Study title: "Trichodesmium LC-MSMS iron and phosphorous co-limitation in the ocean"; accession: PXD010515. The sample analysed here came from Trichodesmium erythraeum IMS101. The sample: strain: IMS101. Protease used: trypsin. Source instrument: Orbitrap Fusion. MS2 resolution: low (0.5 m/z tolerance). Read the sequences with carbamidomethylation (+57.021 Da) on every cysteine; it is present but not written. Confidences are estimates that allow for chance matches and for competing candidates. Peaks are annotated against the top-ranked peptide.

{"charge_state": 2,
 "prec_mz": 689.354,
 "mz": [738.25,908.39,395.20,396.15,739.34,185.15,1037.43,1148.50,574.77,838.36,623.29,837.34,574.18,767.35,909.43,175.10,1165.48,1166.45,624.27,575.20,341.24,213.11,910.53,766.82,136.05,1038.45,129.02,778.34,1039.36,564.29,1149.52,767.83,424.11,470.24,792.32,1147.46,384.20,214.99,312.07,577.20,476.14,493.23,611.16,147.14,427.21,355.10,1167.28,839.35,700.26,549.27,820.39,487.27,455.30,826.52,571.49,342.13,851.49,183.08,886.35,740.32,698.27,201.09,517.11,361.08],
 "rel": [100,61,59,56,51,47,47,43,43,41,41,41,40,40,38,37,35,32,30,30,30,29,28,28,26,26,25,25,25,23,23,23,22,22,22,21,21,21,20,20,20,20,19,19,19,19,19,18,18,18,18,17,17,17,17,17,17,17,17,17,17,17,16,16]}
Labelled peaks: 175.10 -> y1, 395.20 -> y3, 623.29 -> y5, 738.25 -> y6, 837.34 -> y7, 908.39 -> y8, 1037.43 -> y9, 1165.48 -> y10, 213.11 -> b2, 341.24 -> b3, 470.24 -> b4, 493.23 -> y4-NH3, 1147.46 -> y10-H2O, 1148.50 -> y10-NH3, 851.49 -> b8-NH3, 185.15 -> a2, 136.05 -> Y immonium, 739.34 -> y6 isotope, 909.43 -> y8 isotope, 1038.45 -> y9 isotope, 1149.52 -> y10-NH3 isotope, 1166.45 -> y10 isotope
First choice: VIQEAVDIDGYR
Confidence in the match: very strong
Elemental formula: C60H96N16O21
Calculated mass: 1376.6936 Da
Share of listed intensity explained: 47%
Bonds covered: 8 of 11
Protein match: Penicillin-binding protein, 1A family (Tery_0878, Q117P4)
Position in protein: 286-297
Species: Trichodesmium erythraeum